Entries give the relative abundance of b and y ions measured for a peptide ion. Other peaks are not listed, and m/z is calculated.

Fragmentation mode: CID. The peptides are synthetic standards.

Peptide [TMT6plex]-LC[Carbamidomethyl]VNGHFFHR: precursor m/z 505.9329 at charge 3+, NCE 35
156.59 = 1 (y2++)
175.12 = 28 (y1)
230.13 = 18 (y3++)
303.66 = 6 (y4++)
312.18 = 17 (y2)
343.25 = 11 (b1)
372.19 = 26 (y5++)
400.70 = 17 (y6++)
455.74 = 44 (b6++)
457.72 = 22 (y7++)
459.25 = 62 (y3)
507.26 = 1 (y8++)
529.28 = 38 (b7++)
587.27 = 10 (y9++)
602.35 = 32 (b3)
606.31 = 100 (y4)
671.34 = 48 (b9++)
716.40 = 21 (b4)
743.37 = 9 (y5)
773.42 = 34 (b5)
800.40 = 12 (y6)
910.48 = 5 (b6)
914.44 = 4 (y7)
1057.55 = 2 (b7)
1204.61 = 3 (b8)

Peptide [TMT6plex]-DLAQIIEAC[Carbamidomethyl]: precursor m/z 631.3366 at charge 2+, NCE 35
250.09 = 30 (y2)
379.13 = 40 (y3)
492.21 = 30 (y4)
529.32 = 10 (b3)
605.30 = 30 (y5)
657.38 = 20 (b4)
770.46 = 40 (b5)
883.55 = 100 (b6)
1012.59 = 70 (b7)
1083.62 = 70 (b8)

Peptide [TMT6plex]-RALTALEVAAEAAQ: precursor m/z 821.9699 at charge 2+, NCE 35
386.27 = 5 (b1)
457.31 = 5 (b2)
489.23 = 3 (y5)
492.81 = 14 (b7++)
542.34 = 19 (b8++)
560.27 = 5 (y6)
570.39 = 3 (b3)
577.86 = 33 (b9++)
613.38 = 29 (b10++)
659.34 = 36 (y7)
671.44 = 10 (b4)
677.90 = 100 (b11++)
713.42 = 63 (b12++)
742.48 = 19 (b5)
748.94 = 49 (b13++)
788.38 = 22 (y8)
855.56 = 6 (b6)
972.50 = 3 (y10)
984.60 = 32 (b7)
1073.55 = 3 (y11)
1083.67 = 16 (b8)
1154.71 = 16 (b9)
1225.75 = 6 (b10)
1354.79 = 8 (b11)
1425.83 = 10 (b12)
1496.86 = 5 (b13)

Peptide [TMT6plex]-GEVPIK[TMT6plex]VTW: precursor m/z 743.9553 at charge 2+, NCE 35
287.19 = 6 (b1)
306.14 = 1 (y2)
416.23 = 74 (b2)
515.30 = 54 (b3)
541.85 = 65 (b6++)
591.39 = 97 (b7++)
612.36 = 4 (b4)
641.91 = 91 (b8++)
725.44 = 14 (b5)
762.47 = 11 (y4)
875.56 = 3 (y5)
972.61 = 100 (y6)
1071.68 = 27 (y7)
1082.70 = 2 (b6)
1181.77 = 2 (b7)
1200.72 = 3 (y8)

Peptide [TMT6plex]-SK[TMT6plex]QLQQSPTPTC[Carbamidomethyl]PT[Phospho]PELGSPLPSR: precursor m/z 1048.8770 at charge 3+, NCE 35
317.20 = 3 (b1)
328.69 = 3 (y6++)
337.73 = 3 (b2++)
359.20 = 17 (y3)
401.76 = 5 (b3++)
413.74 = 1 (y8++)
458.31 = 9 (b4++)
472.29 = 8 (y4)
478.26 = 3 (y9++)
522.33 = 19 (b5++)
526.79 = 7 (y10++)
569.34 = 20 (y5)
586.36 = 33 (b6++)
617.30 = 10 (y11++)
629.88 = 57 (b7++)
656.37 = 14 (y6)
665.82 = 6 (y12++)
674.46 = 16 (b2)
678.41 = 9 (b8++)
713.39 = 44 (y7)
728.93 = 100 (b9++)
745.84 = 18 (y13++)
777.46 = 12 (b10++)
796.36 = 22 (y14++)
802.52 = 21 (b3)
826.48 = 47 (y8)
827.98 = 46 (b11++)
844.89 = 56 (y15++)
895.41 = 18 (y16++)
908.00 = 55 (b12++)
915.60 = 20 (b4)
943.94 = 33 (y17++)
955.52 = 38 (y9)
956.52 = 16 (b13++)
987.46 = 25 (y18++)
1051.48 = 2 (y19++)
1052.57 = 62 (y10)
1095.56 = 5 (b15++)
1115.51 = 9 (y20++)
1160.08 = 6 (b16++)
1171.72 = 31 (b6)
1216.62 = 19 (b17++)
1233.59 = 27 (y11)
1236.09 = 12 (y22++)
1245.13 = 11 (b18++)
1258.75 = 54 (b7)
1288.65 = 7 (b19++)
1330.64 = 27 (y12)
1337.17 = 9 (b20++)
1355.80 = 7 (b8)
1393.71 = 23 (b21++)
1414.71 = 3 (y23++)
1442.24 = 3 (b22++)
1456.85 = 55 (b9)
1485.76 = 12 (b23++)
1490.67 = 4 (y13)
1553.91 = 7 (b10)
1591.72 = 16 (y14)
1654.95 = 8 (b11)
1688.77 = 11 (y15)
1789.82 = 4 (y16)
1814.98 = 5 (b12)
1886.87 = 5 (y17)
1973.90 = 3 (y18)

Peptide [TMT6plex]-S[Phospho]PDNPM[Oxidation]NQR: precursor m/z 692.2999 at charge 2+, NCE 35
303.18 = 2 (y2)
397.17 = 51 (b1)
417.22 = 3 (y3)
564.26 = 2 (y4)
609.25 = 100 (b3)
661.31 = 74 (y5)
723.29 = 34 (b4)
775.35 = 89 (y6)
967.38 = 2 (b6)
987.43 = 61 (y8)
1081.42 = 2 (b7)
1209.48 = 2 (b8)

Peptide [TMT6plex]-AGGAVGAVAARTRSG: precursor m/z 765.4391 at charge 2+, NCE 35
301.21 = 14 (b1)
319.17 = 7 (y3)
358.23 = 11 (b2)
415.25 = 16 (b3)
420.22 = 12 (y4)
444.75 = 2 (y9++)
473.26 = 4 (y10++)
486.29 = 45 (b4)
522.80 = 4 (y11++)
555.83 = 16 (b11++)
558.32 = 7 (y12++)
576.32 = 7 (y5)
585.36 = 39 (b5)
586.83 = 12 (y13++)
606.36 = 9 (b12++)
615.34 = 18 (y14++)
642.38 = 27 (b6)
647.36 = 9 (y6)
684.41 = 100 (b13++)
713.41 = 66 (b7)
718.40 = 29 (y7)
727.92 = 23 (b14++)
812.48 = 36 (b8)
817.46 = 5 (y8)
883.52 = 27 (b9)
888.50 = 5 (y9)
945.52 = 20 (y10)
954.56 = 18 (b10)
1044.59 = 9 (y11)
1110.66 = 18 (b11)
1115.63 = 5 (y12)
1172.65 = 4 (y13)
1211.71 = 5 (b12)
1229.67 = 12 (y14)

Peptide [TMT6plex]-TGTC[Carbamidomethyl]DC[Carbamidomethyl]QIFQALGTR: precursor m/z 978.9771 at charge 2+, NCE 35
331.22 = 5 (b1)
333.19 = 3 (y3)
388.24 = 4 (b2)
446.27 = 4 (y4)
489.29 = 6 (b3)
517.31 = 10 (y5)
645.37 = 8 (y6)
649.32 = 7 (b4)
734.84 = 1 (y12++)
764.34 = 85 (b5)
792.44 = 25 (y7)
905.52 = 11 (y8)
924.38 = 9 (b6)
1033.58 = 7 (y9)
1052.43 = 31 (b7)
1165.52 = 28 (b8)
1193.61 = 100 (y10)
1308.64 = 10 (y11)
1312.59 = 15 (b9)
1440.64 = 12 (b10)
1468.67 = 10 (y12)
1511.68 = 10 (b11)
1569.71 = 4 (y13)
1624.77 = 7 (b12)
1626.74 = 18 (y14)
1681.79 = 2 (b13)
1782.84 = 6 (b14)

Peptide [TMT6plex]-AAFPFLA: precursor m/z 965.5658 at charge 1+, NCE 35
301.21 = 13 (b1)
372.24 = 36 (b2)
447.26 = 4 (y4)
519.31 = 100 (b3)
594.33 = 6 (y5)
616.37 = 6 (b4)
665.37 = 2 (y6)
763.43 = 46 (b5)
876.52 = 87 (b6)

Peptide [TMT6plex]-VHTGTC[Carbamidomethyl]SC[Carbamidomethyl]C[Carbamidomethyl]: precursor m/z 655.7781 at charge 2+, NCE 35
312.69 = 2 (b4++)
329.24 = 25 (b1)
339.08 = 30 (y2)
363.21 = 7 (b5++)
426.11 = 30 (y3)
443.23 = 36 (b6++)
466.30 = 36 (b2)
486.74 = 5 (b7++)
566.76 = 100 (b8++)
567.35 = 66 (b3)
586.14 = 27 (y4)
624.37 = 50 (b4)
687.19 = 11 (y5)
725.41 = 48 (b5)
744.21 = 18 (y6)
845.26 = 43 (y7)
885.45 = 32 (b6)
972.48 = 18 (b7)
982.32 = 7 (y8)
1132.51 = 14 (b8)

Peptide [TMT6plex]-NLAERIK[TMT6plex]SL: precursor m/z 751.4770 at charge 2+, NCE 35
344.21 = 47 (b1)
345.24 = 6 (y4++)
407.24 = 3 (b5++)
423.29 = 26 (y5++)
457.30 = 37 (b2)
463.78 = 1 (b6++)
487.81 = 2 (y6++)
523.33 = 8 (y7++)
528.33 = 36 (b3)
576.39 = 43 (y3)
579.87 = 23 (y8++)
642.41 = 76 (b7++)
657.38 = 99 (b4)
685.93 = 59 (b8++)
689.48 = 44 (y4)
813.48 = 29 (b5)
845.58 = 100 (y5)
926.56 = 17 (b6)
974.62 = 17 (y6)
1045.66 = 45 (y7)
1158.74 = 28 (y8)
1283.82 = 2 (b7)

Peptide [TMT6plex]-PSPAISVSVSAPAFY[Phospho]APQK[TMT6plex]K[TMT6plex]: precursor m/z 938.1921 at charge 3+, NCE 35
327.22 = 2 (b1)
367.27 = 9 (y2++)
376.28 = 25 (y1)
414.26 = 8 (b2)
431.30 = 1 (y3++)
479.83 = 33 (y4++)
511.31 = 4 (b3)
515.34 = 20 (y5++)
582.34 = 18 (b4)
636.86 = 9 (y6++)
695.43 = 39 (b5)
710.39 = 29 (y7++)
733.53 = 12 (y2)
745.91 = 40 (y8++)
782.46 = 23 (b6)
794.44 = 100 (y9++)
829.96 = 16 (y10++)
861.59 = 13 (y3)
873.47 = 31 (y11++)
881.53 = 32 (b7)
923.01 = 31 (y12++)
958.64 = 60 (y4)
966.52 = 13 (y13++)
968.56 = 18 (b8)
1016.06 = 13 (y14++)
1029.68 = 31 (y5)
1059.57 = 10 (y15++)
1067.63 = 25 (b9)
1116.12 = 6 (y16++)
1151.63 = 6 (y17++)
1154.66 = 36 (b10)
1200.16 = 17 (y18++)
1219.15 = 18 (b19++)
1225.70 = 60 (b11)
1243.68 = 8 (y19++)
1272.71 = 16 (y6)
1322.75 = 3 (b12)
1393.79 = 11 (b13)
1419.78 = 11 (y7)
1490.82 = 12 (y8)
1540.86 = 2 (b14)
1587.87 = 26 (y9)
1658.91 = 2 (y10)
1745.94 = 3 (y11)
1783.89 = 4 (b15)
1854.92 = 5 (b16)

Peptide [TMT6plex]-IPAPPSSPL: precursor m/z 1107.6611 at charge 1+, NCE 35
343.25 = 4 (b1)
440.31 = 2 (b2)
500.27 = 3 (y5)
511.34 = 15 (b3)
597.32 = 100 (y6)
608.40 = 1 (b4)
668.36 = 1 (y7)
765.41 = 52 (y8)
792.48 = 6 (b6)
879.51 = 30 (b7)
976.57 = 1 (b8)

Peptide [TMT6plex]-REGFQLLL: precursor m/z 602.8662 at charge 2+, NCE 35
245.19 = 3 (y2)
360.21 = 2 (b4++)
386.27 = 3 (b1)
424.23 = 26 (b5++)
480.78 = 35 (b6++)
515.31 = 5 (b2)
537.32 = 100 (b7++)
572.34 = 8 (b3)
719.40 = 2 (b4)
847.46 = 6 (b5)
960.55 = 9 (b6)
1073.63 = 2 (b7)